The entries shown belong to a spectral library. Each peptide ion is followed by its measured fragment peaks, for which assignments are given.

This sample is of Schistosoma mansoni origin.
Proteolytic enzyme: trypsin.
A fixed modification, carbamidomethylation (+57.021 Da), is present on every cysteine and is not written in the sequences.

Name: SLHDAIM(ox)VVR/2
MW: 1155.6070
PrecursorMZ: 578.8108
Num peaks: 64
80.586 3
84.045 8
84.081 16
86.097 49 imm L/I
87.056 3
99.770 3
102.055 7
110.071 100 imm H
112.087 3 imm R-NH3
120.081 12
129.102 23
136.076 15
138.066 3
143.118 9
147.112 12
155.118 5
158.092 4 y(1)-NH3+
166.061 4
173.128 29 a(2)+
175.119 19 y(1)+
177.102 4
183.113 5 b(2)-H2O+
198.768 15
201.123 3 b(2)+
209.140 3
215.103 6
219.116 55
225.098 4
229.119 5
237.135 13
244.166 3
247.111 29
253.094 24
254.150 4
282.181 5
320.172 12 b(3)-H2O+
325.150 4
338.183 15 b(3)+
343.163 3
346.180 41 internal M(ox)VV
397.206 4
401.104 12
453.210 5 b(4)+
456.293 8 y(4)-CH4SO+
461.208 9
478.754 8 y(8)++
524.247 6 b(5)+
569.377 6 y(5)-CH4SO+
588.829 4
640.414 37 y(6)-CH4SO+
680.392 3
704.411 23 y(6)+
755.441 69 y(7)-CH4SO+
775.402 3
803.597 4
817.435 4
819.439 48 y(7)+
840.224 4
844.392 5
876.405 4
892.498 41 y(8)-CH4SO+
929.858 4
988.497 5
1193.447 4
Est. probability: 0.99

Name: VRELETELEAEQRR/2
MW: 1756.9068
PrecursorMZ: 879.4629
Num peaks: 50
128.144 1
129.102 4
157.108 2 y(1)-H2O+
158.092 3 y(1)-NH3+
170.607 1
175.119 85 y(1)+
198.255 2
198.266 8
200.222 1
216.833 1
225.278 1
239.150 11 b(2)-NH3+
239.173 1
256.177 3 b(2)+
303.178 2
303.504 1
331.219 1 y(2)+
355.959 2
364.101 2
368.194 3 b(3)-NH3+
385.219 2 b(3)+
399.476 8
459.280 5 y(3)+
529.882 2
588.424 1
627.347 6 b(5)+
643.139 2
659.357 2 y(5)+
840.450 2
857.441 18 b(7)+
870.951 11 p-NH3++
901.486 5 y(7)+
957.081 2
1099.564 20 b(9)+
1141.865 2
1162.596 2
1299.636 22 b(11)+
1427.693 7 b(12)+
1444.739 3
1445.706 3
1541.780 64
1566.771 10 b(13)-NH3+
1583.800 64 b(13)+
1597.770 6
1598.031 10
1601.803 26
1697.882 26
1715.892 11
1739.891 19
1757.918 100 p+
Est. probability: 0.99

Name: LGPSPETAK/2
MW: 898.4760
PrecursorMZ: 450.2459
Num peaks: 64
65.381 3
65.892 3
67.451 3
70.066 95 imm P
72.082 22
72.084 3
74.061 4 imm T
80.620 3
84.045 8 imm E-H2O
84.081 36 imm K-NH3
85.068 3
86.097 100 imm L/I
87.056 3
99.769 3
99.772 3
102.055 5 imm E
110.072 6
127.087 10 internal GP-CO
128.145 3
129.102 35 y(1)-H2O+
130.065 3
130.086 13 y(1)-NH3+
136.076 25
147.112 23 y(1)+
155.081 6 internal GP
157.097 20 internal PS-CO
159.092 4
159.113 69
169.133 3
171.113 5 b(2)+
175.119 5
185.092 20 internal PS
187.108 14
193.097 4
200.236 3
227.103 3 internal PE
235.909 3
242.113 4 internal GPS
270.477 3
287.779 3
288.341 3
302.801 3
303.502 3
316.152 4
319.197 7 y(3)+
343.234 38
397.529 4
399.185 5 internal PETA
400.378 3
402.119 4
410.786 4
463.627 5
471.330 7
529.323 6
545.293 80 y(5)+
562.544 4
632.326 49 y(6)+
713.457 21
729.375 8 y(7)+
772.913 5
784.624 6
786.399 23 y(8)+
788.290 5
897.241 5
Est. probability: 0.99